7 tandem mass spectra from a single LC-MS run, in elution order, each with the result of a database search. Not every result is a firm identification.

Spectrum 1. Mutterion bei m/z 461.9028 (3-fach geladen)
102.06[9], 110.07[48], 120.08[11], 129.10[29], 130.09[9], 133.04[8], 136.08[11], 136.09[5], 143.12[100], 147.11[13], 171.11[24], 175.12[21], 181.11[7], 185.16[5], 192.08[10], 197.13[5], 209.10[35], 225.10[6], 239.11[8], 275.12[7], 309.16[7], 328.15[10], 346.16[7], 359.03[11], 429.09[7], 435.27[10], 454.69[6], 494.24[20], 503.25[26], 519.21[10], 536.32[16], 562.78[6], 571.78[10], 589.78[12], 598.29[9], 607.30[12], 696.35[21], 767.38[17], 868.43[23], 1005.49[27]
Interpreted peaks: 110.07: immonium H | 136.08: immonium Y | 143.12: a2 | 171.11: b2 | 175.12: y1 | 181.11: internal AH-CO | 209.10: internal AH | 239.11: internal TH | 309.16: b6 2+ | 494.24: y8-H2O 2+ | 503.25: y8 2+ | 598.29: y10-H2O 2+ | 607.30: y10 2+ | 767.38: y6 | 1005.49: y8
Peptide candidates: {"VAHATHNIMAYR": "85%"}
Elemental formula: C60H94N20O16S
Intensity explained: 58%
Protein match: RWD domain-containing protein (NEMVEDRAFT_v1g92085, A7RSN5)
Measured neutral mass: 1382.687 Da
Order taken from the database: V1-A2, H3-A4, T5-H6, N7-Y11

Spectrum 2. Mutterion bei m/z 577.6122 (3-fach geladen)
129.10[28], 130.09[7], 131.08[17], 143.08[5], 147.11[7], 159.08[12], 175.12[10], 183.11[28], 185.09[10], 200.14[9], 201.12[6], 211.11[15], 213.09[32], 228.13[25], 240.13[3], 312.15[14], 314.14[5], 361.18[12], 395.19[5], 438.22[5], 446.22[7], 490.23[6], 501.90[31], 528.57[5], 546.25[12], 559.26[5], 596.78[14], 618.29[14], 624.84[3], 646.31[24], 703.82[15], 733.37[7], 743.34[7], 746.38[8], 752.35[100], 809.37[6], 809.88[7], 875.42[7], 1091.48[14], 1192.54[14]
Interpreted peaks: 175.12: y1 | 183.11: internal VT-H2O | 185.09: internal PD-CO | 200.14: a2 | 201.12: internal VT | 211.11: b2-NH3 | 213.09: internal PD | 228.13: b2 | 312.15: internal PDV | 361.18: y3 | 438.22: y7 2+ | 490.23: y4 | 501.90: y13 3+ | 546.25: y9 2+ | 596.78: y10 2+ | 618.29: y5 | 646.31: y11 2+ | 703.82: y12 2+ | 743.34: y13-H2O 2+ | 746.38: y6 | 752.35: y13 2+ | 809.37: y14 2+ | 809.88: y14 2+ M+1 | 875.42: y7 | 1192.54: y10
Peptide candidates: {"INPDVTSEEKQEGER": "99%"}
Elemental formula: C70H115N21O30
Intensity explained: 77%
Protein match: Long-chain-fatty-acid--CoA ligase (NEMVEDRAFT_v1g239941, A7RQC0)
Measured neutral mass: 1729.815 Da
Order taken from the database: S7-E8, G13-E14

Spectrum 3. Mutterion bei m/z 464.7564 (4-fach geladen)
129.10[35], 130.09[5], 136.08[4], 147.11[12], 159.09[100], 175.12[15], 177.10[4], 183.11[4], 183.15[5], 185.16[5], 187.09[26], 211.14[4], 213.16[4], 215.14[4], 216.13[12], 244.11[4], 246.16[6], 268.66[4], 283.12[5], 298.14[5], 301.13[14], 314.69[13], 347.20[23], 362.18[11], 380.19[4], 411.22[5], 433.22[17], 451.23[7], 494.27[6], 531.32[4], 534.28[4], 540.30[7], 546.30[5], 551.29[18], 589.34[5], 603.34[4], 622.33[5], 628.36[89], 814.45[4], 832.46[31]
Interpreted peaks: 175.12: y1 | 215.14: a2 | 246.16: y2 | 347.20: y3 | 362.18: b3-H2O | 380.19: b3 | 433.22: b4-H2O | 451.23: b4 | 494.27: y4 | 546.30: b5-H2O | 551.29: y5 | 603.34: y12 2+ | 622.33: y6 | 814.45: y8-H2O | 832.46: y8
Peptide candidates: {"EIHALSSASKPLAGFTAR": "99%"}
Elemental formula: C82H134N24O25
Intensity explained: 30%
Protein match: Acyl-coenzyme A oxidase (NEMVEDRAFT_v1g237514, A7STV6)
Measured neutral mass: 1854.996 Da
Order taken from the database: E1-H3, L5-S6, S7-K10, P11-L12

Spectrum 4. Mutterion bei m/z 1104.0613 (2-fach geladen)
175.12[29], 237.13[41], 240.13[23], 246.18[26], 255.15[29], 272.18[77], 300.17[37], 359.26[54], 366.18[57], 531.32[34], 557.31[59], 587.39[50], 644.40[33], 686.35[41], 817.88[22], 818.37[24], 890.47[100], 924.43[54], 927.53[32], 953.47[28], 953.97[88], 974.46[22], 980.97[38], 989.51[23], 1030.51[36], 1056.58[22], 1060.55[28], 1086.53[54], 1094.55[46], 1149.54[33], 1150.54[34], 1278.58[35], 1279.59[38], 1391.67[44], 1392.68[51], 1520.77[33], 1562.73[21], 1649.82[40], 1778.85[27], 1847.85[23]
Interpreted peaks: 237.13: b2 | 366.18: b3 | 817.88: b14 2+ | 818.37: b14 2+ M+1 | 974.46: b17 2+
Peptide candidates: {"VHELEMDQSEHSIVIEALK": "60%"}
Measured neutral mass: 2206.108 Da

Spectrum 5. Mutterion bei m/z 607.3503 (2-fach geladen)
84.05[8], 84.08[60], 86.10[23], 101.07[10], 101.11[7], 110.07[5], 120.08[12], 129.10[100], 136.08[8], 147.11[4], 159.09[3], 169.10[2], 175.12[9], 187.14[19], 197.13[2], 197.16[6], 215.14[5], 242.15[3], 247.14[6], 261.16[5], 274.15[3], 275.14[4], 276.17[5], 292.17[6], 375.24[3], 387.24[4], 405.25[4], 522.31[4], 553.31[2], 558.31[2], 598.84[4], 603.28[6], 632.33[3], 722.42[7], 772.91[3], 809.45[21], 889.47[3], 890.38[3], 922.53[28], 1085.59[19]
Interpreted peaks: 84.08: immonium K-NH3 | 86.10: immonium L/I | 101.11: a1 | 120.08: immonium F | 136.08: immonium Y | 175.12: y1 | 274.15: b2-H2O | 275.14: b2-NH3 | 292.17: b2 | 375.24: y3 | 387.24: b3-H2O | 405.25: b3 | 522.31: y4 | 598.84: precursor-NH3 2+ | 722.42: y6 | 809.45: y7 | 922.53: y8 | 1085.59: y9
Peptide candidates: {"KYLSSLFSLR": "99%"}
Elemental formula: C57H92N14O15
Intensity explained: 52%
Protein match: Large ribosomal subunit protein eL6 (NEMVEDRAFT_v1g236919, A7S4S4)
Measured neutral mass: 1212.686 Da
Order taken from the database: S5-L6, S8-L9

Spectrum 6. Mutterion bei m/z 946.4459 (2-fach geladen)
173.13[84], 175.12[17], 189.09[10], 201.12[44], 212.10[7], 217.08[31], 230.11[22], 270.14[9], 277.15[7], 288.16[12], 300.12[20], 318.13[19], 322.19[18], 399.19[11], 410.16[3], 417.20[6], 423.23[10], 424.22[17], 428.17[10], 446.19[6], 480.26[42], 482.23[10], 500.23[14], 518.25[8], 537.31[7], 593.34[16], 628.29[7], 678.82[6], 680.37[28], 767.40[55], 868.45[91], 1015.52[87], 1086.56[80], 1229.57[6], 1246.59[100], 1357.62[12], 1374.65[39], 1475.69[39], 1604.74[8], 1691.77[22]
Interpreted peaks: 173.13: a2 | 175.12: y1 | 189.09: internal TS | 201.12: b2 | 212.10: internal TQ-H2O | 217.08: internal SE | 230.11: internal TQ | 270.14: b3-H2O | 288.16: b3 | 300.12: internal SET-H2O | 318.13: internal SET | 322.19: y2 | 399.19: b4-H2O | 417.20: b4 | 423.23: y3 | 446.19: internal SETQ | 480.26: y4 | 500.23: b5-H2O | 518.25: b5 | 593.34: y5 | 628.29: b6-H2O | 678.82: y12-H2O 2+ | 680.37: y6 | 767.40: y7 | 868.45: y8 | 1015.52: y9 | 1086.56: y10 | 1229.57: y11-NH3 | 1246.59: y11 | 1357.62: y12-NH3 | 1374.65: y12 | 1475.69: y13 | 1604.74: y14 | 1691.77: y15
Peptide candidates: {"TVSETQC[Carbamidomethyl]AFTSSLGTFR": "99%"}
Elemental formula: C80H126N22O29S
Intensity explained: 95%
Measured neutral mass: 1890.877 Da
Order taken from the database: T1-V2

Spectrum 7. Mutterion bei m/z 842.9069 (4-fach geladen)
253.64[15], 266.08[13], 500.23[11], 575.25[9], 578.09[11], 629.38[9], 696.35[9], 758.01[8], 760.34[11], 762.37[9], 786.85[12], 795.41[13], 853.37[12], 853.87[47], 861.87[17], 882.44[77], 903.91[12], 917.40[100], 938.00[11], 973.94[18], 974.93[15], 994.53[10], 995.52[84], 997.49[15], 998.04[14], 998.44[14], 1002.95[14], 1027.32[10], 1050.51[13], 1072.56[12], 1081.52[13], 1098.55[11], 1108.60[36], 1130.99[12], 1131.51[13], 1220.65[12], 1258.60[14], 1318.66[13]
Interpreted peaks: 760.34: b12 2+ | 786.85: b13-H2O 2+ | 795.41: y6 | 853.37: b14 2+ | 882.44: y7 | 917.40: b15 2+ | 973.94: b16 2+ | 995.52: y8 | 998.44: b8 | 1108.60: y9 | 1130.99: b19 2+ | 1258.60: b10
Peptide candidates: {"RFQQDDAHIFC[Carbamidomethyl]TADQIGQEIISC[Carbamidomethyl]LDFLK": "90%"}
Elemental formula: C147H226N40O47S2
Intensity explained: 54%
Protein match: threonine--tRNA ligase (NEMVEDRAFT_v1g219591, A7SYN6)
Measured neutral mass: 3367.598 Da
Order taken from the database: R1-H8, I9-F10, C11-T12, A13-D14, G17-E19, C23-K28

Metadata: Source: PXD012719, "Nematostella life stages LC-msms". Sample origin: Nematostella vectensis. The proteins were cleaved with trypsin. These are HCD spectra acquired on Q Exactive.